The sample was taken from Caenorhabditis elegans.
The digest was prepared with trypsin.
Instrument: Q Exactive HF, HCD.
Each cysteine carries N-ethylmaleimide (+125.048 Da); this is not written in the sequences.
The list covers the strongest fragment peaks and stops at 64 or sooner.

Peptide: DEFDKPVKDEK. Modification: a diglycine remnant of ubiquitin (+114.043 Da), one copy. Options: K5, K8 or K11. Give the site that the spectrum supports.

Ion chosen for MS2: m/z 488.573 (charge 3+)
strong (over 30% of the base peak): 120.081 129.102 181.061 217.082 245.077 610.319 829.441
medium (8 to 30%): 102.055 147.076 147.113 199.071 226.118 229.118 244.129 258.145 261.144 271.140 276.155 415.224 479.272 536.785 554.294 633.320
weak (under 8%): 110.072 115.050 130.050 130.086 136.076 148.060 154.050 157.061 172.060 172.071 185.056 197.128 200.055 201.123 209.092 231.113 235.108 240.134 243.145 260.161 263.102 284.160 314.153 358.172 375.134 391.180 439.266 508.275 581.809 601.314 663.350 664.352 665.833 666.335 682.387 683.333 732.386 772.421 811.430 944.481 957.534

Looking at y6(2+) at 415.224, y4 at 633.320 and y6 at 829.441, the match is with K8, not with K5. Putting the modification on K8 matches y1 at 147.113, y2 at 276.155 and y3 at 391.180; putting it on K11 does not. The peptide is DEFDKPVK[+114.0429]DEK; the site is K8.

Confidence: very high, 99%
Labelled peaks:
ion	m/z
E immonium	102.055
F immonium	120.081
y1-H2O	129.102
y1-NH3	130.086
y1	147.113
int PV	197.128
a2	217.082
int FD-CO	235.108
int DK	244.129
b2	245.077
y2-H2O	258.145
int FD	263.102
y2	276.155
int K[+114.0429]D	358.172
y3	391.180
y6(2+)	415.224
int PVK[+114.0429]	439.266
y7(2+)	479.272
y8(2+)	536.785
int PVK[+114.0429]D	554.294
y9-H2O(2+)	601.314
y9(2+)	610.319
y4	633.320
y10-H2O(2+)	665.833
y10-H2O(2+)+i	666.335
int PVK[+114.0429]DE	683.333
y5	732.386
y6-H2O	811.430
y6	829.441
y7	957.534